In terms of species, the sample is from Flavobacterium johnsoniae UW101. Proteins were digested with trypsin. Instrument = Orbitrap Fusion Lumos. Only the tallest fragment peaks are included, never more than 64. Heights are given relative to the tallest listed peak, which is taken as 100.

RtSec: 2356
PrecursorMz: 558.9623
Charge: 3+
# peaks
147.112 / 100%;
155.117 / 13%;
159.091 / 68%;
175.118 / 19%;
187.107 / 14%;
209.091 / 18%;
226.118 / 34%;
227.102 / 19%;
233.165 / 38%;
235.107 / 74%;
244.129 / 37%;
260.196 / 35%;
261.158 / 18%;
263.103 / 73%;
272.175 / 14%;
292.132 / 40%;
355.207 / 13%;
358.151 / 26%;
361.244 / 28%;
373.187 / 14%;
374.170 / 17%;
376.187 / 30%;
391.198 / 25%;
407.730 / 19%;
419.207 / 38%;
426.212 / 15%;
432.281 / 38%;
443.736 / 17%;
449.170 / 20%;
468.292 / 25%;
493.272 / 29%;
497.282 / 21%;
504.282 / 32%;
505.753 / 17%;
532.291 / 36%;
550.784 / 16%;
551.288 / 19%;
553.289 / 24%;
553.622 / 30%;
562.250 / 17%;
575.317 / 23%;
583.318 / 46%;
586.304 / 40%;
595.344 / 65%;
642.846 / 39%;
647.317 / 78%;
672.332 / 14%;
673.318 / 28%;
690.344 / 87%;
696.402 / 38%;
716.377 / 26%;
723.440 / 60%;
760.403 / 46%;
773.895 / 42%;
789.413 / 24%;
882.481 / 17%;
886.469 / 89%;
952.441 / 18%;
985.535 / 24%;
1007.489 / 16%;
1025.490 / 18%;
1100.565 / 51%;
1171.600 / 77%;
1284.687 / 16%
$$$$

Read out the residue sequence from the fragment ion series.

Neutral precursor mass: 1673.865 Da, from m/z 558.9623 at charge 3+.

y series, read from the C-terminus, beginning at water plus a proton (19.018):
y1 147.112: +128.094 = K
y2 260.196: +113.084 = L/I
y3 361.244: +101.048 = T
y4 432.281: +71.037 = A
y5 595.344: +163.063 = Y
y6 723.440: +128.096 = K
y7 886.469: +163.029 = M(+31.99)
y8 985.535: +99.066 = V
y9 1100.565: +115.030 = D
y10 1171.600: +71.035 = A
y11 1284.687: +113.087 = L/I
Gap between the last y ion and the whole peptide (MH+): 390.19 = unidentified residues

Stepping through the b ions from the N-terminus, beginning from a proton (1.007):
b2 244.129: +243.122 = tentatively D + K, or R + S, order unknown
b3 391.198: +147.069 = F
b4 504.282: +113.084 = L/I
b5 575.317: +71.035 = A
b6 690.344: +115.027 = D
b7 789.413: +99.069 = V
b8 952.441: +163.028 = M(+31.99)

Combined: <243.122>FLADVM[+31.9898]KYATLK. These steps give only the mass of each gap. L stands for leucine or isoleucine, which have the same mass.

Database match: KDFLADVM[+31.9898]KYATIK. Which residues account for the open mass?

KD accounts for the 243.122 gap (calc. 243.122).
Its calculated mass is 1673.870 Da, and the precursor gives 1673.865.

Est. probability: 0.90
Peak annotations: [(147.112, "y1"), (260.196, "y2"), (361.244, "y3"), (432.281, "y4"), (595.344, "y5"), (723.440, "y6"), (886.469, "y7"), (443.736, "y7++"), (985.535, "y8"), (493.272, "y8++"), (1100.565, "y9"), (550.784, "y9++"), (1171.600, "y10"), (586.304, "y10++"), (1284.687, "y11"), (642.846, "y11++"), (716.377, "y12++"), (773.895, "y13++"), (244.129, "b2"), (391.198, "b3"), (504.282, "b4"), (575.317, "b5"), (690.344, "b6"), (789.413, "b7"), (952.441, "b8"), (226.118, "b2-H2O"), (227.102, "b2-NH3"), (373.187, "b3-H2O"), (374.170, "b3-NH3"), (672.332, "b6-H2O"), (673.318, "b6-NH3"), (553.289, "prec-NH3+++"), (233.165, "internal FL-CO"), (235.107, "internal YA"), (261.158, "internal FL"), (263.103, "internal DF"), (292.132, "internal M[+31.9898]K"), (376.187, "internal DFL"), (449.170, "internal ADVM[+31.9898]"), (551.288, "y9++ M+1"), (553.622, "prec-NH3+++ M+1")]